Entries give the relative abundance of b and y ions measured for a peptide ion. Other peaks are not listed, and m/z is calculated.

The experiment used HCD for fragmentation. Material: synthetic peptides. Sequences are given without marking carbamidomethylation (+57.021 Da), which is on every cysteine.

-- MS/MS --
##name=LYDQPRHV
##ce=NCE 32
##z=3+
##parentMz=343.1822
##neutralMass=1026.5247
Product m/z,int,label
118.0863,8,y1
254.6532,6,y4²⁺
255.1452,19,y2
318.6824,1,y5²⁺
376.1959,4,y6²⁺
411.2463,9,y3
457.7276,3,y7²⁺
508.2990,100,y4
617.2930,2,b5
636.3576,34,y5
751.3846,35,y6

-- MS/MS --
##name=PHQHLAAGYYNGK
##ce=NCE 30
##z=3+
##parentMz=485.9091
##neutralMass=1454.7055
Product m/z,int,label
147.1128,13,y1
204.1343,19,y2
235.1190,33,b2
250.6219,36,b4²⁺
307.1639,59,b5²⁺
318.1772,31,y3
322.6556,2,y5²⁺
342.6824,53,b6²⁺
363.1775,18,b3
378.2010,12,b7²⁺
386.6848,1,y7²⁺
406.7117,13,b8²⁺
478.7455,1,y9²⁺
481.2405,32,y4
488.2434,10,b9²⁺
500.2365,100,b4
547.2749,4,y10²⁺
569.7751,2,b10²⁺
611.3042,3,y11²⁺
613.3205,8,b5
644.3038,13,y5
679.8336,19,y12²⁺
701.3253,52,y6
772.3624,66,y7
812.4162,7,b8
843.3995,54,y8
956.4836,10,y9
975.4796,6,b9
1093.5425,7,y10

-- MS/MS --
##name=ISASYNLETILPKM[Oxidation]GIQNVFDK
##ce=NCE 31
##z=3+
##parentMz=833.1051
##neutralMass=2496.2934
Product m/z,int,label
147.1128,27,y1
201.1234,100,b2
262.1397,23,y2
409.2082,40,y3
508.2766,11,y4
598.3106,15,y10²⁺
646.8370,40,y11²⁺
703.3790,31,y12²⁺
759.9211,20,y13²⁺
810.4449,21,y14²⁺
874.9662,40,y15²⁺
920.4836,24,y8
931.5082,29,y16²⁺
988.5297,49,y17²⁺
1070.0614,28,y18²⁺
1092.5571,15,b10
1113.5774,47,y19²⁺
1149.0959,21,y20²⁺
1192.6119,45,y21²⁺
1195.6140,21,y10
1292.6667,88,y11
1405.7509,30,y12

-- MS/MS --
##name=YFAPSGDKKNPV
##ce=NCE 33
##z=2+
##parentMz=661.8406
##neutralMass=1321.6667
Product m/z,int,label
215.1390,64,y2
311.1390,100,b2
329.1819,5,y3
379.2138,2,y7²⁺
382.1761,20,b3
422.7298,11,y8²⁺
457.2769,5,y4
471.2562,86,y9²⁺
506.7747,40,y10²⁺
580.3090,6,y11²⁺
585.3719,9,y5
700.3988,2,y6
757.4203,11,y7
844.4523,19,y8
941.5051,76,y9
994.4993,10,b9
1012.5422,26,y10
1108.5422,11,b10
1159.6106,2,y11

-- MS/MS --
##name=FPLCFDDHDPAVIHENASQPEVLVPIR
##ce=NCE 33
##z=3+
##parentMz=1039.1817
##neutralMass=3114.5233
Product m/z,int,label
175.1190,28,y1
245.1284,30,b2
358.2125,6,b3
385.2558,62,y3
484.3242,11,y4
518.2432,14,b4
574.2293,11,b9²⁺
597.4083,15,y5
658.2742,16,b11²⁺
696.4767,13,y6
707.8085,9,b12²⁺
780.3385,9,b6
794.9257,14,y14²⁺
897.4012,10,b15²⁺
922.5720,100,y8
1033.4573,8,b18²⁺
1050.6306,12,y9
1137.6626,27,y10
1147.4513,31,b9
1208.6997,15,y11
1322.7427,34,y12
1414.6096,13,b12
1451.7853,28,y13
1527.6937,10,b13
1588.8442,16,y14

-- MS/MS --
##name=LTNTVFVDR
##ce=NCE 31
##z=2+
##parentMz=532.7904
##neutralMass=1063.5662
Product m/z,int,label
175.1190,24,y1
215.1390,38,b2
290.1459,5,y2
329.1819,6,b3
389.2143,14,y3
430.2296,8,b4
476.2484,7,y8²⁺
536.2827,100,y4
635.3511,47,y5
736.3988,44,y6
850.4418,97,y7
951.4894,31,y8